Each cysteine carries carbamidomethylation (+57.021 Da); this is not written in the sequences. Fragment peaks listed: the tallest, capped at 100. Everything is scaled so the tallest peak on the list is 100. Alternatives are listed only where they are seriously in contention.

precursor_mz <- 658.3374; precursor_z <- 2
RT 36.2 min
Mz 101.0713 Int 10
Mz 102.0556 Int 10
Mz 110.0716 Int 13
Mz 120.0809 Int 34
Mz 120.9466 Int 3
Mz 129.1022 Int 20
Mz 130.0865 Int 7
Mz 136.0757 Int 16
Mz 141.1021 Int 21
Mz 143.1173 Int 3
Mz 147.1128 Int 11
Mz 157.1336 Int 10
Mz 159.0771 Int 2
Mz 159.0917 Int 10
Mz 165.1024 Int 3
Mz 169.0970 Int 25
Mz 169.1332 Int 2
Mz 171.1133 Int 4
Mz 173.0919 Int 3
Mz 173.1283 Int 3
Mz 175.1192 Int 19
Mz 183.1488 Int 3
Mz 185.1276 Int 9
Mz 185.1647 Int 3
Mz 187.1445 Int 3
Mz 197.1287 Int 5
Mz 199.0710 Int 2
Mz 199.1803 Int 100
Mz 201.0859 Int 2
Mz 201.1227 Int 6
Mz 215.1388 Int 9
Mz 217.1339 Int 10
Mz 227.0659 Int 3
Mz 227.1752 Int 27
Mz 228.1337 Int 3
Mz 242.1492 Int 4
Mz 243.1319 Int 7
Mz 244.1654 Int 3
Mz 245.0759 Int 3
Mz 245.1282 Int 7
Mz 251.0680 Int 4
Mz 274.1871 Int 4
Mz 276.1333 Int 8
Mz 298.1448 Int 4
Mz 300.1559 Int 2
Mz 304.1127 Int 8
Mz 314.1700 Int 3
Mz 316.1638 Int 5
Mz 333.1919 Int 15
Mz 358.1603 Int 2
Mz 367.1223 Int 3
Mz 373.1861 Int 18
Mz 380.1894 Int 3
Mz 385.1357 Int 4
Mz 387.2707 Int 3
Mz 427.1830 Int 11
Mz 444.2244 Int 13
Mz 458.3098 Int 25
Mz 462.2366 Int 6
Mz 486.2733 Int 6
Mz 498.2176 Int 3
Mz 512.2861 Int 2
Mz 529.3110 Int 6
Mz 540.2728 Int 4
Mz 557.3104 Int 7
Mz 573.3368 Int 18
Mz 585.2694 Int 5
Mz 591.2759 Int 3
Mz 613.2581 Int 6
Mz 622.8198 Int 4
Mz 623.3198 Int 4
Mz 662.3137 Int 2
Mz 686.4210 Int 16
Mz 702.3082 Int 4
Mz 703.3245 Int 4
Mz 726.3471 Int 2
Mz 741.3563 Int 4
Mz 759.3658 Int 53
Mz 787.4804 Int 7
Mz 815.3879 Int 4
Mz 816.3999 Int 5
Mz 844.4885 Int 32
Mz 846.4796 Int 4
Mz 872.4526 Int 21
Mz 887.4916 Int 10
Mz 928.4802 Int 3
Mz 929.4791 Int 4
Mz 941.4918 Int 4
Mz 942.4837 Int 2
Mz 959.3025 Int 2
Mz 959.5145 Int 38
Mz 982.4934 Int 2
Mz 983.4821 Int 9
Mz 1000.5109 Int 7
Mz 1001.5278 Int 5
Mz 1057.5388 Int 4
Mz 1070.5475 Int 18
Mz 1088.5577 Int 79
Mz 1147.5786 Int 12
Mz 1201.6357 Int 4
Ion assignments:
147.1128: y_1+
333.1919: y_2+
462.2366: y_3+
591.2759: y_4+
662.3137: y_5+
759.3658: y_6+
380.1894: y_6++
872.4526: y_7+
1000.5109: y_8+
1147.5786: y_9+
622.8198: y_10++
169.0970: b_2+
316.1638: b_3+
444.2244: b_4+
557.3104: b_5+
983.4821: b_9+
129.1022: y_1-H2O+
130.0865: y_1-NH3+
741.3563: y_6-H2O+
982.4934: y_8-H2O+
141.1021: a_2+
529.3110: a_5+
373.1861: int. PFQ
427.1830: int. PAEE
486.2733: int. PFQL
613.2581: int. PAEEW
101.0713: imm. Q
102.0556: imm. E
120.0809: imm. F
159.0917: imm. W
623.3198: y_10++ 13C
Putative peptide: APFQLPAEEWK (prob. 0.99)
Modified residues: none
Monoisotopic mass: 1314.6608 Da
Error: -0.4 ppm
Intensity explained: 36%
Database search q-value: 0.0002
Residues the ladder does not order: none
Looks chimeric with: LIEDGTLDALVR (2+, m/z 657.87): y_1+ 175.1192, b_2+ 227.1752, y_2+ 274.1871, y_3+ 387.2707, y_4+ 458.3098, y_5+ 573.3368, y_6+ 686.4210, y_8+ 844.4885, y_9+ 959.5145, y_10+ 1088.5577, y_11+ 1201.6357

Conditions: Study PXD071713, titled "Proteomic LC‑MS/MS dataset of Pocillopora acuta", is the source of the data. Species: Pocillopora acuta. Pools of 10 larvae extracted with TFA and neutralised with Tris, reduced (TCEP), alkylated (chloroacetamide), trypsin-digested and C18-desalted. NanoLC on CSH C18 with a 45 min gradient, Q Exactive HF, positive ESI, Top20 DDA. The sample: material: whole larvae (pool of 10); time: stage 4 settler. Proteins were digested with trypsin. Data were collected with HCD fragmentation on Q Exactive HF.